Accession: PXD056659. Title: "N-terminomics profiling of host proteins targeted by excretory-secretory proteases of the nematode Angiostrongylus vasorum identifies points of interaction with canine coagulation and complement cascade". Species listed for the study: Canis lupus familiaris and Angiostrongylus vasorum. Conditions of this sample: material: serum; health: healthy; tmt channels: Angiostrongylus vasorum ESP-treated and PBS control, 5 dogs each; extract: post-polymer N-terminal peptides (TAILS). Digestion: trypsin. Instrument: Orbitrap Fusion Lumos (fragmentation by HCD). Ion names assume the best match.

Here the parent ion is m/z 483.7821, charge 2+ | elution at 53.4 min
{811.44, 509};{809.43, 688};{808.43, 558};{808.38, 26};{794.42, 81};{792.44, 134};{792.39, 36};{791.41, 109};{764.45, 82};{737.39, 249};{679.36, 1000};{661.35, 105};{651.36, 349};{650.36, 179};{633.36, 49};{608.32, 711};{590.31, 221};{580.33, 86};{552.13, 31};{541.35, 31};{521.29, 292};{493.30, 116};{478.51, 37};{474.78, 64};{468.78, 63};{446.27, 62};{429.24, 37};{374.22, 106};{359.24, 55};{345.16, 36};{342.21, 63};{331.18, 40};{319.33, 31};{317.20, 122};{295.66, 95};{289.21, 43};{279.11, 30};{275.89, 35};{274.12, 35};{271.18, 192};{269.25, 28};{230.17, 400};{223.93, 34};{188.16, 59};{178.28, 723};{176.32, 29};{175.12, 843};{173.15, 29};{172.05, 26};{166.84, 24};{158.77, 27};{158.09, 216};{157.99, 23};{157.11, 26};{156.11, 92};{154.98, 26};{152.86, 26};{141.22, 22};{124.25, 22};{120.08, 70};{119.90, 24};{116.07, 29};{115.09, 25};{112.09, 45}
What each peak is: 112.09 imm. R-NH3; 120.08 imm. F; 157.11 y1-H2O; 158.09 y1-NH3; 175.12 y1; 230.17 whole tag; 271.18 y2-NH3; 289.21 a1; 317.20 b1; 342.21 y3-NH3; 359.24 y3; 374.22 b2; 429.24 y4-NH3; 446.27 y4; 474.78 parent-H2O++; 493.30 a3; 521.29 b3; 580.33 a4; 590.31 b4-H2O; 608.32 b4; 650.36 y6; 651.36 a5; 661.35 b5-H2O; 679.36 b5; 764.45 a6; 792.44 b6
What it could be: {"[+229.1629]-SGFSALR": "very strong, 99%"}
PTMs: a TMT 6/10/11-plex tag on the N-terminus
Elemental formula: C40[13C]4H72N11[15N]O12
Calculated mass: 965.5497 Da
Precursor error: -0.1 ppm
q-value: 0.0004